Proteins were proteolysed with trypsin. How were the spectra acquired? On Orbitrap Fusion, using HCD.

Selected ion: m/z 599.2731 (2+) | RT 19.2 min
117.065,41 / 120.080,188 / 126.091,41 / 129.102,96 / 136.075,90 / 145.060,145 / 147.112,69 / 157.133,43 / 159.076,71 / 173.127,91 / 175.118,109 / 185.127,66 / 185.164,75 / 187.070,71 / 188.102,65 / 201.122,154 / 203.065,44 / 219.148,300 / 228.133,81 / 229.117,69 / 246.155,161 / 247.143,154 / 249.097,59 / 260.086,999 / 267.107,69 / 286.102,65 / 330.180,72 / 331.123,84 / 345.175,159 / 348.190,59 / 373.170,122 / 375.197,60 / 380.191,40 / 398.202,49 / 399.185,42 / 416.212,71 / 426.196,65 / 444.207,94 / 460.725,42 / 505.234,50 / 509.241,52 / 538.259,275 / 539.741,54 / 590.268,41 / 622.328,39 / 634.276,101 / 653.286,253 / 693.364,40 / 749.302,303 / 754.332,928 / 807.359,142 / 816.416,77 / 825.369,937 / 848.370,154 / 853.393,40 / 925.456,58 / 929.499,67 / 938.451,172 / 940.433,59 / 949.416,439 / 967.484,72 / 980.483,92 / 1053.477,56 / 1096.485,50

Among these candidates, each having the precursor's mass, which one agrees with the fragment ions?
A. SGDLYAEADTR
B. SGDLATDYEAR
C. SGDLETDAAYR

B.

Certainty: 0.99
Fragment assignments:
* 117.065 = a2
* 136.075 = imm. Y
* 145.060 = b2
* 157.133 = LA-28 internal
* 175.118 = y1
* 185.127 = LA internal
* 201.122 = DL-28 internal
* 229.117 = DL internal
* 246.155 = y2
* 260.086 = b3
* 345.175 = a4
* 373.170 = b4
* 375.197 = y3
* 416.212 = a5
* 426.196 = b5-18
* 444.207 = b5
* 460.725 = y8-18^2+
* 538.259 = y4
* 590.268 = precursor-18^2+
* 653.286 = y5
* 754.332 = y6
* 807.359 = y7-18
* 825.369 = y7
* 938.451 = y8
* 1053.477 = y9